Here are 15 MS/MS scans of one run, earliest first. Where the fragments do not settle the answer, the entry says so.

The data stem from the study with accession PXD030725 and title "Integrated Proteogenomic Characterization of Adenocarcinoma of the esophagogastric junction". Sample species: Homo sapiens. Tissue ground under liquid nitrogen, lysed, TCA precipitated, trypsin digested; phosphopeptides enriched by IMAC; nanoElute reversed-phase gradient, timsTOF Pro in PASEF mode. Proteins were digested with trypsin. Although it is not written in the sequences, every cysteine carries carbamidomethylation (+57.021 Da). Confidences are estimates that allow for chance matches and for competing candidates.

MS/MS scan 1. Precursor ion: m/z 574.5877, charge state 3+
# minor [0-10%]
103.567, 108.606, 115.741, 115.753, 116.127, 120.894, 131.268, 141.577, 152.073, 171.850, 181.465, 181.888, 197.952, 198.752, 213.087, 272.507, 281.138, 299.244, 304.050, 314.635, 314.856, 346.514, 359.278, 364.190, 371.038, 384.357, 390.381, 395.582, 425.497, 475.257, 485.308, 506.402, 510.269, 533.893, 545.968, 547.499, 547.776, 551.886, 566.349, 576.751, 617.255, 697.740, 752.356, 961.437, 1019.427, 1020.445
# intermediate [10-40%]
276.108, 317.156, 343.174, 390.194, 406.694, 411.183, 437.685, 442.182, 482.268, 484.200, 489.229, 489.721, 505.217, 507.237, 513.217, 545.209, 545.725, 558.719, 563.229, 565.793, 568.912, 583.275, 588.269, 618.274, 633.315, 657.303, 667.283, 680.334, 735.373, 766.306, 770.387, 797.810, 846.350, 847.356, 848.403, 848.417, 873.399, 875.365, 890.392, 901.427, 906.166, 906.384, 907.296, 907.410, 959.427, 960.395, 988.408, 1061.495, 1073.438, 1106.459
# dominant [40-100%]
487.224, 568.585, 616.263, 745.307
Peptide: no confident match

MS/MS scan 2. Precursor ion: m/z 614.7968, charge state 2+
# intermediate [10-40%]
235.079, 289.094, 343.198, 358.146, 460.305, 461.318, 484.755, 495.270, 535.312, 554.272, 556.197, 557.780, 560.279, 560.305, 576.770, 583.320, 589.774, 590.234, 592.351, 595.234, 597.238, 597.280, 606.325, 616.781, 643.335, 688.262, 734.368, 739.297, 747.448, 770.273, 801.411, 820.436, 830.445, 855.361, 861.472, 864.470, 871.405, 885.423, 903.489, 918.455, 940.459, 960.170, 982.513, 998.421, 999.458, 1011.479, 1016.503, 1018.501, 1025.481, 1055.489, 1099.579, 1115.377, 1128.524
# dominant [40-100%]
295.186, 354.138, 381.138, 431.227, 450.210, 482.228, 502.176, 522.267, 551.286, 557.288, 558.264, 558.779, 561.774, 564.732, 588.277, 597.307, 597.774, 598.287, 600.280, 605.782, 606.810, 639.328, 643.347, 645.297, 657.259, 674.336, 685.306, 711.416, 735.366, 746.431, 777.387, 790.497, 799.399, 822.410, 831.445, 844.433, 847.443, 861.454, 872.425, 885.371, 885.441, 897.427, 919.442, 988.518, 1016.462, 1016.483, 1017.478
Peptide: no confident match

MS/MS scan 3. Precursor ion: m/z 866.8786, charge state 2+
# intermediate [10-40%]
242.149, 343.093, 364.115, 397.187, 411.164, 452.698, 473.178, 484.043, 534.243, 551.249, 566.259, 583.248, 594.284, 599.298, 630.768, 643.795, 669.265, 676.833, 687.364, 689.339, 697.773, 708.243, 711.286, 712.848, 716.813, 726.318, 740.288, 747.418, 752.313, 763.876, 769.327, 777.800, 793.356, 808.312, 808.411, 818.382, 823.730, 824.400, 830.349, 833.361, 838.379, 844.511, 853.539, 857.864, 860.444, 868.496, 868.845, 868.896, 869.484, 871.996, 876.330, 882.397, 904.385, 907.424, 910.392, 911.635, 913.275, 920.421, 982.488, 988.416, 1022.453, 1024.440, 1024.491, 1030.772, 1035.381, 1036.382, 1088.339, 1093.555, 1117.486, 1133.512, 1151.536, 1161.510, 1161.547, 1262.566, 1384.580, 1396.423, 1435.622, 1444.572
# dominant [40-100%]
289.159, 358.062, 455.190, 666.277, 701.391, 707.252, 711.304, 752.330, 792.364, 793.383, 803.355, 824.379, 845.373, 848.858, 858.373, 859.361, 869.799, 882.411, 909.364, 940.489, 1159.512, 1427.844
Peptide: no peptide assigned

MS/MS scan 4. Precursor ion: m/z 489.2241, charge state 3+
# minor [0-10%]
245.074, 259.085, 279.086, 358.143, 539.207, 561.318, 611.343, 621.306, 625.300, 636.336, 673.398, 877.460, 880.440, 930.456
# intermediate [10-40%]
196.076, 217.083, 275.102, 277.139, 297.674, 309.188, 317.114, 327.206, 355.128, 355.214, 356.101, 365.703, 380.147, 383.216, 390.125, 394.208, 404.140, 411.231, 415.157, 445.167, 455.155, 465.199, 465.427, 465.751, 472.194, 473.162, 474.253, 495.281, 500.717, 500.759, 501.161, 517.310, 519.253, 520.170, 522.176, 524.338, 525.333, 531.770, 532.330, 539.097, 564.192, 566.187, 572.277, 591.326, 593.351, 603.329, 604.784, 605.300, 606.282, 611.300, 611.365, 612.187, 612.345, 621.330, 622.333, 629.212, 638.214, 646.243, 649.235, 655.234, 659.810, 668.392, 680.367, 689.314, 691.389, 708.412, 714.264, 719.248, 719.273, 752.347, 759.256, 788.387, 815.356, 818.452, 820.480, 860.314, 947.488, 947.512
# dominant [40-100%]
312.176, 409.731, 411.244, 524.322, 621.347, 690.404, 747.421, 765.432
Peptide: unknown

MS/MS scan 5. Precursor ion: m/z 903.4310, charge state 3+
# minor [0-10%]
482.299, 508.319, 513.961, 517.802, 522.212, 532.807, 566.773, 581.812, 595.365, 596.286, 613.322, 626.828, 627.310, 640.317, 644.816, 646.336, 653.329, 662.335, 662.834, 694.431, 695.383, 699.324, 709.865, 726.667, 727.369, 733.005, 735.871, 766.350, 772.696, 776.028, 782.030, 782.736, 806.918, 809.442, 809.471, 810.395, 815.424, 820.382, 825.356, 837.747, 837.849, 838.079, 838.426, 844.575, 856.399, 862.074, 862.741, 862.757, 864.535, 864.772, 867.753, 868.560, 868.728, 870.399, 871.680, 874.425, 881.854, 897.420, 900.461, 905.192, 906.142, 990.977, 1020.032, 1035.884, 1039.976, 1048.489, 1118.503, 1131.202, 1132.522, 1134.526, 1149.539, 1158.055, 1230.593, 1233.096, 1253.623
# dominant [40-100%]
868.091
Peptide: unidentified

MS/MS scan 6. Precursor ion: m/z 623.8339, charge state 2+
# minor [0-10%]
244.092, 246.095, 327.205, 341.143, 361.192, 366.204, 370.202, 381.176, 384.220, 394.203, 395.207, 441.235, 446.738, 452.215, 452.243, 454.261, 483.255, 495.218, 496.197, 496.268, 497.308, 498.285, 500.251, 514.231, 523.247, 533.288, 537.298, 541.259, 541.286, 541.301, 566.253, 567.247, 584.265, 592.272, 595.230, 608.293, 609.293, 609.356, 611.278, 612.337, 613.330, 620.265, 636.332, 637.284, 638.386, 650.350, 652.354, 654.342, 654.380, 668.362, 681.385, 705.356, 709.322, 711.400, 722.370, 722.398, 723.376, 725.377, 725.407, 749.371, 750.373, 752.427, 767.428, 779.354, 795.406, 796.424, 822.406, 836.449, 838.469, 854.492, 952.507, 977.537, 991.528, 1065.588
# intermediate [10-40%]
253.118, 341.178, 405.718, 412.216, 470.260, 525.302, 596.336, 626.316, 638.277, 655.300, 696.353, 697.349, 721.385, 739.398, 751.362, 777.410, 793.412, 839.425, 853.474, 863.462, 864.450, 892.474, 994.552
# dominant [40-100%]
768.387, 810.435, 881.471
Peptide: no peptide assigned

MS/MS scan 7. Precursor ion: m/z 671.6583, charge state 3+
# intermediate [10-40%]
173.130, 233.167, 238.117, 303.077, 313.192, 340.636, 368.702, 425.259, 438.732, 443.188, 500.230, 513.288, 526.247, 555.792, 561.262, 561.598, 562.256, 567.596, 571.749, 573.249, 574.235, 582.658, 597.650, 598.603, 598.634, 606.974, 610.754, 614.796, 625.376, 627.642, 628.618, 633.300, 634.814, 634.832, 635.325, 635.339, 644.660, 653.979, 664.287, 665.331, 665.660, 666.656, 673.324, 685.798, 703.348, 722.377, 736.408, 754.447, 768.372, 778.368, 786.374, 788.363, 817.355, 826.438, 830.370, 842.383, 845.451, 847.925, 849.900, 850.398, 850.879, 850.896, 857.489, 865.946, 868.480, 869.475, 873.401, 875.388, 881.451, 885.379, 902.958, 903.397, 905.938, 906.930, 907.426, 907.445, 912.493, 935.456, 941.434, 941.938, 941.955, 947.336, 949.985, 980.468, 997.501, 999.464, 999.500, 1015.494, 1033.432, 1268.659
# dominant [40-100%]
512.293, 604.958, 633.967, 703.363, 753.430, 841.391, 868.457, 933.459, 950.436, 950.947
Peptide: no confident match

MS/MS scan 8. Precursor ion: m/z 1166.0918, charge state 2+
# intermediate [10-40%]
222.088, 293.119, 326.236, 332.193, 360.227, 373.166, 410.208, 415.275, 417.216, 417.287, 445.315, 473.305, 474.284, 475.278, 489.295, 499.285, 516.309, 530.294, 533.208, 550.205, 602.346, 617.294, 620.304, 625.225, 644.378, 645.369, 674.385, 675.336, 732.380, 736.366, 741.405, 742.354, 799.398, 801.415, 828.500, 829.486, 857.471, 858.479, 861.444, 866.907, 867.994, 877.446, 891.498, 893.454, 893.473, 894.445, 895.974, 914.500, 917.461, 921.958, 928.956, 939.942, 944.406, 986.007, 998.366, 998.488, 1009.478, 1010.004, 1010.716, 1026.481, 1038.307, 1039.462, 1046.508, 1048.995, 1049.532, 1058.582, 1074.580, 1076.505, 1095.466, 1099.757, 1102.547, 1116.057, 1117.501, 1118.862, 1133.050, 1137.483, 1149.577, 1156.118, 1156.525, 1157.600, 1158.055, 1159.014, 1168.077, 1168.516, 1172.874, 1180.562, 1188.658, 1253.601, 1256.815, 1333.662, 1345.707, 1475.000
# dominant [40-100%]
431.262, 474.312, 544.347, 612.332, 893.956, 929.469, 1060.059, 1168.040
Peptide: not identified

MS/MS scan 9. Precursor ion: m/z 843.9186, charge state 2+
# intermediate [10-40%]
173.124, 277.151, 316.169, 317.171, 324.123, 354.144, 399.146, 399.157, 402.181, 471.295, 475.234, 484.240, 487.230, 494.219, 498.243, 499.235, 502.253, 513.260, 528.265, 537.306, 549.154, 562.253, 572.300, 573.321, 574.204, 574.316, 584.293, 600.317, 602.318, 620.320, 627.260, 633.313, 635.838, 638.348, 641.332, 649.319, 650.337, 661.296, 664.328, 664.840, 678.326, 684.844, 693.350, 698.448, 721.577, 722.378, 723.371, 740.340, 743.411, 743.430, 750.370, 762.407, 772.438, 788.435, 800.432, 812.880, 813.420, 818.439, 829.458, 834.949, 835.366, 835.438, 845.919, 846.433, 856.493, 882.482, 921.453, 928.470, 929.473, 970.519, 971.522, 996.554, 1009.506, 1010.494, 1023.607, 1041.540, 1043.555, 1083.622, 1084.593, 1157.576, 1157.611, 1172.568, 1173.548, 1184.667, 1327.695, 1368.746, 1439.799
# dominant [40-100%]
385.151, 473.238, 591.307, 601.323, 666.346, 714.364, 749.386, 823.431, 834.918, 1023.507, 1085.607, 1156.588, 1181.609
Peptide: QLCIYWTINYNAK
Confidence: 55%
Close rivals: none of these 45%
Peak labels:
| m/z | ion |
|---|---|
| 385.151 | b(3)-NH3 |
| 402.181 | b(3) |
| 498.243 | b(4)-NH3 |
| 661.296 | b(5)-NH3 |
| 678.326 | b(5) |
| 722.378 | y(6) |
| 823.431 | y(7) |
| 834.918 | parent-H2O²⁺ |
| 1009.506 | y(8) |
| 1172.568 | y(9) |

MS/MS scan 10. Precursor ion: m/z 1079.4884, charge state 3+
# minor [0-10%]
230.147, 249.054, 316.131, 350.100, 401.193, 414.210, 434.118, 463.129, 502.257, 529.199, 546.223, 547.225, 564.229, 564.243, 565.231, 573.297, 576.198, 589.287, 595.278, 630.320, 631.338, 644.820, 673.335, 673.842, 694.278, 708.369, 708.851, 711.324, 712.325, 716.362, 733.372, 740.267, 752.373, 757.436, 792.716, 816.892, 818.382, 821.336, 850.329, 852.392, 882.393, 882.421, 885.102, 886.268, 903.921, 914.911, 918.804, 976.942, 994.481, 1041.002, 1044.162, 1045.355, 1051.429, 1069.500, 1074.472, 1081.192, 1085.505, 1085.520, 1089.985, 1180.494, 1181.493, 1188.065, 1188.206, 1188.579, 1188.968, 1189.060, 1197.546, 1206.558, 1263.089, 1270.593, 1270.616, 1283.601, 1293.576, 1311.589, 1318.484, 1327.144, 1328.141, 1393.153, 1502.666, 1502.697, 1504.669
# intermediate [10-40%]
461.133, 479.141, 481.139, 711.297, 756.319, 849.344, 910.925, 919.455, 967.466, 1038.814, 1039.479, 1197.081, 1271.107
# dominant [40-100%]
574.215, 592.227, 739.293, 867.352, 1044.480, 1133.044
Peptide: no reliable match

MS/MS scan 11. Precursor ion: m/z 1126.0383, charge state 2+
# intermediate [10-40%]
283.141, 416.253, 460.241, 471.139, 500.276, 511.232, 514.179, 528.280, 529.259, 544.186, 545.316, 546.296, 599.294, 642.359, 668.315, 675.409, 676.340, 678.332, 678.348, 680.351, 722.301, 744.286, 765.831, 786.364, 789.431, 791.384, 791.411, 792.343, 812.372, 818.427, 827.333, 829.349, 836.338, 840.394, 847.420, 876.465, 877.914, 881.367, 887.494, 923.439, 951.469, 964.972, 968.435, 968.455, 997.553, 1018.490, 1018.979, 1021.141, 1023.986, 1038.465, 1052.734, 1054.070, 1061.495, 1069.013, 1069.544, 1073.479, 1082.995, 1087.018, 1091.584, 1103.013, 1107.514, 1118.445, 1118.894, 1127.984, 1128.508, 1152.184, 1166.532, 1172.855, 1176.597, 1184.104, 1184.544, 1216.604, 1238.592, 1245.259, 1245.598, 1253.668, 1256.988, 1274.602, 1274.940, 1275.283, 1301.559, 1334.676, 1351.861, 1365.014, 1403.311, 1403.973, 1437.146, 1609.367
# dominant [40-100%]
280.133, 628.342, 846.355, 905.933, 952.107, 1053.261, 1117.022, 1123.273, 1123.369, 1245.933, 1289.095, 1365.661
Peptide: none found

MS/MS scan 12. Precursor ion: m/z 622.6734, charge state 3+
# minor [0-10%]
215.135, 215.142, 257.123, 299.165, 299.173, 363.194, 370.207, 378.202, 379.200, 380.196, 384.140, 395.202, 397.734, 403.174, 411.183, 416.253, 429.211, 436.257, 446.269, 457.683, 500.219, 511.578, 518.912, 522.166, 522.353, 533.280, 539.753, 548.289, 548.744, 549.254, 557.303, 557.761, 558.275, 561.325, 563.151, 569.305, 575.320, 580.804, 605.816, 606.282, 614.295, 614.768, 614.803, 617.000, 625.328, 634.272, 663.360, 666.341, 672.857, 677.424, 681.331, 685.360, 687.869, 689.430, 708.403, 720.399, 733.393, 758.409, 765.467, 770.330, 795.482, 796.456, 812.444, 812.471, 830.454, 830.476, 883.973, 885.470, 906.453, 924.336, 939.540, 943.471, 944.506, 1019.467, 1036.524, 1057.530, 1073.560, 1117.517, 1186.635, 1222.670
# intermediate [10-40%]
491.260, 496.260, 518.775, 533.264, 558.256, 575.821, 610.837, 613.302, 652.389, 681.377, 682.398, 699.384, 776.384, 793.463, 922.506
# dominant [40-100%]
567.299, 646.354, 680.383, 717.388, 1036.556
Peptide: no reliable match

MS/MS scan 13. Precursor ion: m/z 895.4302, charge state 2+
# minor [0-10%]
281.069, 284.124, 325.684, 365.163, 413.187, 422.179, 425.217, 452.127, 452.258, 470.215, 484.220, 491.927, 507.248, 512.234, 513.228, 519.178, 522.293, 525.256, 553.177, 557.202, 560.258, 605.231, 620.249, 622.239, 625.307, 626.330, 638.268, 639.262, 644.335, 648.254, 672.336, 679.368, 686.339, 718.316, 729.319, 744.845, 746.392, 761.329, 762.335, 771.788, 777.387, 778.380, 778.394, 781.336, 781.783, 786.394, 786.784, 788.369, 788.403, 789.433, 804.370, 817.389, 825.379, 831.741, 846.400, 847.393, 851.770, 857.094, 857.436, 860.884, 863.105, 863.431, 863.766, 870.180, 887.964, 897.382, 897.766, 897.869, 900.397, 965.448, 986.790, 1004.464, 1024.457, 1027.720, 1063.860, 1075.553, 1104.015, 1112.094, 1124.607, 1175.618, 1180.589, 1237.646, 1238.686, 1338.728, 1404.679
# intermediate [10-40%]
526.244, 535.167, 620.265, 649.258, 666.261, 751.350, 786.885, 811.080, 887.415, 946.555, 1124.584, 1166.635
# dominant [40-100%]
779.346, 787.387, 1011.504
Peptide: no confident match

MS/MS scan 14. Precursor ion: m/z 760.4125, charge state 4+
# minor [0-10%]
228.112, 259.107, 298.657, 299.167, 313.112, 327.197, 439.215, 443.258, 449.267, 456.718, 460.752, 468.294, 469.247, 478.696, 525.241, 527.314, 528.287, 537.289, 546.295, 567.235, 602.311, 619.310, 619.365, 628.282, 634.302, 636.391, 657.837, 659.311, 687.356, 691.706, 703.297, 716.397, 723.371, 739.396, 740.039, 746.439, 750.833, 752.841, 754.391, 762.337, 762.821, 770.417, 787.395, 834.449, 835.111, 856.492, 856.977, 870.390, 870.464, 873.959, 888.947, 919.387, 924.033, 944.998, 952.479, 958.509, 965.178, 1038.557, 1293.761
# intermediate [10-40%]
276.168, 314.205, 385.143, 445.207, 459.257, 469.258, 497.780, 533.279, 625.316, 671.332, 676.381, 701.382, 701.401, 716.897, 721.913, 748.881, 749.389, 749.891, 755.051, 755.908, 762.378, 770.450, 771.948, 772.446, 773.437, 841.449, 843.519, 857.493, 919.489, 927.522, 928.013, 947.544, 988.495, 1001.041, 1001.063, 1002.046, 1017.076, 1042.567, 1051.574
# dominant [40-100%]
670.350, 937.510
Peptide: not identified

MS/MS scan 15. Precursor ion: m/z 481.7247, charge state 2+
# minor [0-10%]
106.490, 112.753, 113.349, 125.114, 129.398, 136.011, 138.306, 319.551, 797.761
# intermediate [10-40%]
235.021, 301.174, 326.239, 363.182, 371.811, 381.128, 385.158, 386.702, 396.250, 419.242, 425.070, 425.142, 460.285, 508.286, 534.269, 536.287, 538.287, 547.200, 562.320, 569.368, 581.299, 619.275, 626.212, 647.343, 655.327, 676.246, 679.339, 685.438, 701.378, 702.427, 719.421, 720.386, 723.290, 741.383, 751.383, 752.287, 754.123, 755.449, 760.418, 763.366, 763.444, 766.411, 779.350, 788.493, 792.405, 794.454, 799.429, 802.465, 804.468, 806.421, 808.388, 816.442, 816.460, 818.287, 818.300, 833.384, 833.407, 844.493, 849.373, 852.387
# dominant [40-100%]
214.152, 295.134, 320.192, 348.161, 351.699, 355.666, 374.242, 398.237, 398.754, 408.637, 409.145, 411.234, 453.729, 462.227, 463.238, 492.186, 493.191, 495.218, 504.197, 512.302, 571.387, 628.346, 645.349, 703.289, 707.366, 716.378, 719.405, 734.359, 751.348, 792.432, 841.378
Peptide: unassigned